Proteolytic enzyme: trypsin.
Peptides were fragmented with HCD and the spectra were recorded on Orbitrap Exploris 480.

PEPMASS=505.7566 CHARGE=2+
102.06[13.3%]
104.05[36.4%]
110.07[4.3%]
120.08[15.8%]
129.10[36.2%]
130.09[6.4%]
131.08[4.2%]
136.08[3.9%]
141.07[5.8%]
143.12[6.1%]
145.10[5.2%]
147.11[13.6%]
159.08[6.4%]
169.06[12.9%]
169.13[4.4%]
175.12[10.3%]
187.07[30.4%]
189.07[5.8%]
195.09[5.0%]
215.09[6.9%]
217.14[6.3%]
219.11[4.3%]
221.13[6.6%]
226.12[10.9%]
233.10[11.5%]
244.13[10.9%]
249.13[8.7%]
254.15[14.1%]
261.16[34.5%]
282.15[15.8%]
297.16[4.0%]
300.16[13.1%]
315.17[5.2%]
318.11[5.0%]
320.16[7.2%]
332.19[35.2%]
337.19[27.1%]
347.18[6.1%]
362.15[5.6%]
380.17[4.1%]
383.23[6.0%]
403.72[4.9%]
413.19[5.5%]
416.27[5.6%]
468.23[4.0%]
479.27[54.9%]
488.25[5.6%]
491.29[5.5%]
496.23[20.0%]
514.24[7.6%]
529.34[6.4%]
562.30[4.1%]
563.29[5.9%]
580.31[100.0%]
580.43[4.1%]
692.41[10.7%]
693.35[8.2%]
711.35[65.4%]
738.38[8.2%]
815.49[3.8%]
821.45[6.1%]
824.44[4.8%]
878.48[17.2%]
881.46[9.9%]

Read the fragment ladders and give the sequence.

Precursor neutral mass is 1009.499 Da (m/z 505.7566, charge state 2+).

The y ladder begins at 19.018 (water plus a proton) and is read from the C-terminus:
y1 147.11: +128.09 = K
y2 261.16: +114.05 = N
y3 332.19: +71.03 = A
y4 479.27: +147.08 = F
y5 580.31: +101.04 = T
y6 711.35: +131.04 = M
y7 824.44: +113.09 = L/I
y8 881.46: +57.02 = G
MH+ exceeds the last y ion by 129.05, corresponding to E

For the b series, read from the N-terminus and start from a proton (1.007):
b 187.07: +186.06 = a gap that may be W, or A + D, or E + G (this step gives no order)
b 300.16: +113.09 = L/I

Record: peptide EGLMTFANK, matched; mass 1009.490 Da, calculated. Telling L from I takes more than these masses.

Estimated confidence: 99%
Fragment assignments: 147.11 [y1]; 261.16 [y2]; 332.19 [y3]; 479.27 [y4]; 580.31 [y5]; 711.35 [y6]; 824.44 [y7]; 881.46 [y8]; 187.07 [b2]; 300.16 [b3]; 129.10 [y1-H2O]; 130.09 [y1-NH3]; 244.13 [y2-NH3]; 315.17 [y3-NH3]; 562.30 [y5-H2O]; 563.29 [y5-NH3]; 693.35 [y6-H2O]; 347.18 [y6-H2O 2+]; 403.72 [y7-H2O 2+]; 169.06 [b2-H2O]; 282.15 [b3-H2O]; 413.19 [b4-H2O]; 514.24 [b5-H2O]; 102.06 [a1]; 159.08 [a2]; 215.09 [int(MT-H2O)]; 219.11 [int(FA)]; 221.13 [int(TF-CO)]; 233.10 [int(MT)]; 249.13 [int(TF)]; 320.16 [int(TFA)]; 362.15 [int(MTF-H2O)]; 380.17 [int(MTF)]; 104.05 [imm(M)]; 120.08 [imm(F)]